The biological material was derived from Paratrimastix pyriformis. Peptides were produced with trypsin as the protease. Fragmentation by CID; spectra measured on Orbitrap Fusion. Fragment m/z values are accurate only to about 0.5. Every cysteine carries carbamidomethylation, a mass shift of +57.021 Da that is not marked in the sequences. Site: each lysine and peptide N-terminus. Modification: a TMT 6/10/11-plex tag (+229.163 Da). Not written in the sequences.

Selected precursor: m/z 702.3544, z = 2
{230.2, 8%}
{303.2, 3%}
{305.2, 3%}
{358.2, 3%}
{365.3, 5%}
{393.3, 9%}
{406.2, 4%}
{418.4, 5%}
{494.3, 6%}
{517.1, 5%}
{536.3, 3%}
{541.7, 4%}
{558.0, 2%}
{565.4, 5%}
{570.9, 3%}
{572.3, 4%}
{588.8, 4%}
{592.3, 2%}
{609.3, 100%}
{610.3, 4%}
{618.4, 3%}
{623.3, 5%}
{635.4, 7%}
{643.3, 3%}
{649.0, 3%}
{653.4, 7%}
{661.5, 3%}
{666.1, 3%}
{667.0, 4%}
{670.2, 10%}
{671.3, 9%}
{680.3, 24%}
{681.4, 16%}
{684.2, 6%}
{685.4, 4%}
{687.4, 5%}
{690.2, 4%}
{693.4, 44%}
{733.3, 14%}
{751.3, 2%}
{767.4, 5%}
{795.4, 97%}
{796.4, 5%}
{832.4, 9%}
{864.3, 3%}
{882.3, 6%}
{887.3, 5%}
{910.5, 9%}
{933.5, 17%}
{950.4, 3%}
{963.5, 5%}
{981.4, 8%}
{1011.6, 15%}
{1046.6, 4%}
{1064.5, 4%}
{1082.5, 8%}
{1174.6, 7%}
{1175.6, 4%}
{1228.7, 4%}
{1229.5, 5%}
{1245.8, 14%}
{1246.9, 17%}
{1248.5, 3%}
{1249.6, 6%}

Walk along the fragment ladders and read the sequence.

The precursor has m/z 702.3544 and charge 2+, which gives a neutral mass of 1402.694 Da.

Start at 19.018 (water plus a proton) and follow the y series from the C-terminus:
y(n) 795.4: +776.4 = an open gap
y(n) 910.5: +115.1 = D
y(n) 1011.6: +101.1 = T
What is left from the last y ion to MH+: 392.1 = Y with the terminal +229.16

b ladder, starting at 1.007 for a proton, read from the N-terminus:
b1 393.3: +392.3 = Y with the terminal +229.16
b2 494.3: +101.0 = T
b(n) 882.3: +388.0 = an open gap
b(n) 981.4: +99.1 = V
b(n) 1082.5: +101.1 = T
b(n) 1229.5: +147.0 = F
Last b ion to MH+ minus water: 156.2 = R

The complement of y 795.4 lies 273.0 from b 882.3: a gap (could be C(+57.02) + L/I, or S + W, in either order)

These singly charged ions give only part of the sequence: YTD(273.0 Da)VTFR.

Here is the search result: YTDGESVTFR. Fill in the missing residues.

The gap of 273.0 is GES, calculated 273.096.
The peptide's calculated mass is 1402.693 Da.

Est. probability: 0.99
Peak identities:
365.3 → a1
393.3 → b1
406.2 → y3-NH3
494.3 → b2
609.3 → y5 or b3
693.4 → prec-H2O++
795.4 → y7
796.4 → y7 iso1
864.3 → b6-H2O
882.3 → b6
910.5 → y8
963.5 → b7-H2O
981.4 → b7
1011.6 → y9
1064.5 → b8-H2O
1082.5 → b8
1229.5 → b9